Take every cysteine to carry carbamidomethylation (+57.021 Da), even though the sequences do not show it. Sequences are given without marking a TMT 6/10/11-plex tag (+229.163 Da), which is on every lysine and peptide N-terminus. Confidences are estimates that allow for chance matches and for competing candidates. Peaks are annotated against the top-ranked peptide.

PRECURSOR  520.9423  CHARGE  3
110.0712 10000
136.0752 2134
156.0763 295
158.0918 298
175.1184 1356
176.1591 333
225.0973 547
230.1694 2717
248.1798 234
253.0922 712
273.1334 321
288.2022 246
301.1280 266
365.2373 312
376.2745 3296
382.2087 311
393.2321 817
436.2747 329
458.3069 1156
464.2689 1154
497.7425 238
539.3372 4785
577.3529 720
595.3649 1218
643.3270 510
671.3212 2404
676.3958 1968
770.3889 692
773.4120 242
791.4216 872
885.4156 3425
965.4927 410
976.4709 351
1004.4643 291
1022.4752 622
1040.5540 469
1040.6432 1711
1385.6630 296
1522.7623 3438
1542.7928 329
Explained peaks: 376.2745 [y1 +K], 539.3372 [y2 +Y], 676.3958 [y3 +H], 791.4216 [y4 +D], 393.2321 [b1 +Y], 671.3212 [b3 +DY], 770.3889 [b4 +V], 885.4156 [b5 +D], 1022.4752 [b6 +H], 773.4120 [y4-H2O], 1004.4643 [b6-H2O], 365.2373 [a1], 643.3270 [a3], 225.0973 [int DH-CO], 253.0922 [int DH], 273.1334 [int HY-CO], 301.1280 [int HY], 110.0712 [imm. H], 136.0752 [imm. Y], 230.1694 [tag ion]
Potential peptides:
1. YDYVDHYK: 99%
Elemental formula: C68[13C]8H107N13[15N]2O20; Monoisotopic mass: 1559.8026 Da; Precursor mass error: +1.6 ppm; Explained intensity: 71%; Bond coverage: 6 of 7; From protein: Uncharacterized protein (NEMVEDRAFT_v1g238064, A7RGF1); Protein positions: 315-322; Observed mass: 1559.805 Da; Order taken from the database: D2-Y3

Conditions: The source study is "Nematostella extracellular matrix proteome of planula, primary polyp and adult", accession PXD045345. organism=Nematostella vectensis. Experimental condition: material: decellularized mesoglea (extracellular matrix). Digestion was done with trypsin. Acquisition was done on Q Exactive.